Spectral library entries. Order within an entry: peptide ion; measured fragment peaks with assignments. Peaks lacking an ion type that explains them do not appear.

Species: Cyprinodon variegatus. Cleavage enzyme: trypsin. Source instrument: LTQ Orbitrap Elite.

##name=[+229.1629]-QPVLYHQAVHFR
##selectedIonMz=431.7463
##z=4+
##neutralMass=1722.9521
110.071 = 56 (immonium H)
120.081 = 2 (immonium F)
136.076 = 21 (immonium Y)
158.093 = 1 (y(1)-NH3+)
175.119 = 11 (y(1)+)
230.170 = 24 (intact tag)
237.135 = 2 (internal VH)
257.140 = 1 (internal HF-CO)
266.125 = 5 (internal HQ)
273.135 = 6 (internal YH-CO)
285.135 = 2 (internal HF)
301.129 = 11 (internal YH)
305.160 = 4 (y(2)-NH3+)
308.172 = 3 (internal AVH)
322.188 = 13 (y(2)+)
330.234 = 26 (a(1)+)
337.162 = 4 (internal HQA)
358.229 = 100 (b(1)+)
414.214 = 4 (internal LYH)
429.187 = 3 (internal YHQ)
436.229 = 3 (internal HQAV)
442.219 = 7 (y(3)-NH3+)
455.282 = 4 (b(2)+)
459.246 = 14 (y(3)+)
500.226 = 2 (internal YHQA)
526.355 = 5 (a(3)+)
554.349 = 13 (b(3)+)
558.316 = 5 (y(4)+)
612.325 = 2 (y(5)-NH3+)
629.352 = 24 (y(5)+)
667.437 = 3 (b(4)+)
740.384 = 9 (y(6)-NH3+)
757.410 = 32 (y(6)+)
830.492 = 3 (b(5)+)
894.464 = 20 (y(7)+)
//
Confidence: 0.99

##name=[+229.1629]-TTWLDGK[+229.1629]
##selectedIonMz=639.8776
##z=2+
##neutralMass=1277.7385
159.092 = 11 (immonium W)
230.170 = 100 (intact tag)
303.223 = 19 (a(1)+)
331.218 = 30 (b(1)+)
376.276 = 10 (y(1)+)
404.271 = 11 (a(2)+)
414.255 = 7 (b(2)-H2O+)
432.266 = 35 (b(2)+)
433.297 = 61 (y(2)+)
548.325 = 30 (y(3)+)
590.350 = 25 (a(3)+)
600.335 = 5 (b(3)-H2O+)
618.345 = 23 (b(3)+)
661.409 = 22 (y(4)+)
703.432 = 5 (a(4)+)
731.428 = 11 (b(4)+)
846.456 = 23 (b(5)+)
847.489 = 17 (y(5)+)
903.470 = 3 (b(6)+)
948.535 = 14 (y(6)+)
1278.746 = 46 (p+)
//
Confidence: 0.99

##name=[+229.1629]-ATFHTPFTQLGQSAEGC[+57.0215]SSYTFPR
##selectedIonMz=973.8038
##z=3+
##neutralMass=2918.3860
101.071 = 4 (immonium Q)
110.071 = 30 (immonium H)
120.081 = 5 (immonium F)
175.119 = 6 (y(1)+)
186.087 = 4 (internal GQ)
217.134 = 26 (internal PF-CO)
230.114 = 9 (internal TQ)
230.170 = 9 (intact tag)
245.129 = 17 (internal PF)
249.123 = 3 (internal TF)
255.109 = 4 (internal GQS-H2O)
255.145 = 20 (y(2)-NH3+)
258.107 = 3 (internal AEG)
272.172 = 18 (y(2)+)
273.120 = 4 (internal GQS)
273.212 = 3 (a(1)+)
299.171 = 4 (internal QLG)
301.208 = 8 (b(1)+)
328.166 = 19 (internal TPF-H2O)
346.176 = 14 (internal TPF)
374.261 = 4 (a(2)+)
384.244 = 4 (b(2)-H2O+)
385.213 = 15 (b(5)-H2O++)
386.182 = 4 (internal TFH)
402.255 = 32 (b(2)+)
442.744 = 8 (b(6)++)
474.234 = 7 (internal PFTQ)
507.273 = 7 (b(7)-H2O++)
520.287 = 8 (y(4)+)
521.327 = 20 (a(3)+)
549.323 = 68 (b(3)+)
658.388 = 42 (a(4)+)
683.351 = 4 (y(5)+)
686.381 = 98 (b(4)+)
715.879 = 4 (b(11)++)
759.433 = 25 (a(5)+)
769.419 = 7 (b(5)-H2O+)
770.382 = 7 (y(6)+)
787.429 = 100 (b(5)+)
857.413 = 9 (y(7)+)
866.473 = 14 (b(6)-H2O+)
1003.556 = 10 (a(7)+)
1031.551 = 17 (b(7)+)
1074.468 = 33 (y(9)+)
1114.592 = 21 (b(8)-H2O+)
1132.600 = 15 (b(8)+)
1203.503 = 10 (y(10)+)
1242.639 = 9 (b(9)-H2O+)
1274.544 = 10 (y(11)+)
1361.577 = 44 (y(12)+)
1528.634 = 6 (y(14)-H2O+)
1546.659 = 49 (y(14)+)
//
Confidence: 0.99

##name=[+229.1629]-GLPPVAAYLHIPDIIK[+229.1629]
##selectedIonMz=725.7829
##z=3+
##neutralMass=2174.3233
110.070 = 53 (immonium H)
136.076 = 33 (immonium Y)
230.170 = 36 (intact tag)
326.171 = 20 (internal IPD)
376.276 = 29 (y(1)+)
400.275 = 41 (b(2)+)
489.358 = 28 (y(2)+)
729.945 = 18 (b(12)++)
764.482 = 37 (b(6)+)
814.524 = 100 (y(5)+)
835.520 = 44 (b(7)+)
970.586 = 21 (a(8)+)
998.581 = 43 (b(8)+)
//
Confidence: 0.99